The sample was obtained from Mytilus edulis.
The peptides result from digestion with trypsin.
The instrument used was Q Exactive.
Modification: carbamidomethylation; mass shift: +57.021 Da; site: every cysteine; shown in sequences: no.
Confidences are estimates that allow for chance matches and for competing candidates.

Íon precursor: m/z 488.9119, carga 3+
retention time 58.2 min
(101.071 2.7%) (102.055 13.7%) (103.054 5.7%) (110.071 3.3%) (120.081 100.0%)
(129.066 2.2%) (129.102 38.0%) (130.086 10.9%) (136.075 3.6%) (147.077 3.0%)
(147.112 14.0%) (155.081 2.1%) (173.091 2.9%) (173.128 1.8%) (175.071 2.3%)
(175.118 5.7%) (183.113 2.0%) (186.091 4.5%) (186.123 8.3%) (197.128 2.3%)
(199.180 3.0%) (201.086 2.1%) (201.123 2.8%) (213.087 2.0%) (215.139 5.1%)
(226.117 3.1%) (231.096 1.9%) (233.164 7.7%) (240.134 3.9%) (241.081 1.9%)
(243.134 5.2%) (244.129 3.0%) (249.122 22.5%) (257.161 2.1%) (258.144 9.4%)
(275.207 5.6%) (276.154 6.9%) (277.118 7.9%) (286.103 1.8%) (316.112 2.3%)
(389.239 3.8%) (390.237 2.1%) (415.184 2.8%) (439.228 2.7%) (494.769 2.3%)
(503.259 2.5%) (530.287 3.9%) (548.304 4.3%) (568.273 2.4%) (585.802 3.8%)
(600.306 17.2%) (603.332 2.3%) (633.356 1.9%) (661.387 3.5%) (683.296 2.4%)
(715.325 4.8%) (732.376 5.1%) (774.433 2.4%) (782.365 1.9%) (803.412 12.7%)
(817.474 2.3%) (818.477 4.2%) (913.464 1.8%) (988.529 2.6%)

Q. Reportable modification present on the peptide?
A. No, there is none to report.

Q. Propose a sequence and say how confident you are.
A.
- FEEAGKAEDVLEK (firm)

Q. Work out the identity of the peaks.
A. internal AG-CO (101.07); imm(E) (102.06); imm(F) (120.08); internal AG (129.07); y(1)-H2O (129.10); y(1)-NH3 (130.09); y(1) (147.11); internal EA-CO (173.09); internal GK (186.12); internal EA (201.09); internal LE-CO (215.14); internal LE (243.13); a(2) (249.12); internal AGK (257.16); y(2)-H2O (258.14); y(2) (276.15); b(2) (277.12); internal AED (316.11); y(3) (389.24); internal AEDV (415.18); y(9)++ (494.77); y(10)++ (530.29); y(11)-H2O++ (585.80); y(5) (603.33); y(6) (732.38); y(7) (803.41); y(9) (988.53)
Another precursor seems to contribute: SSEIEVGVISADKK/3 at m/z 487.93, with b(2) (175.07); y(2) (275.21); y(3) (390.24); y(5) (548.30); y(6) (661.39); y(8) (817.47)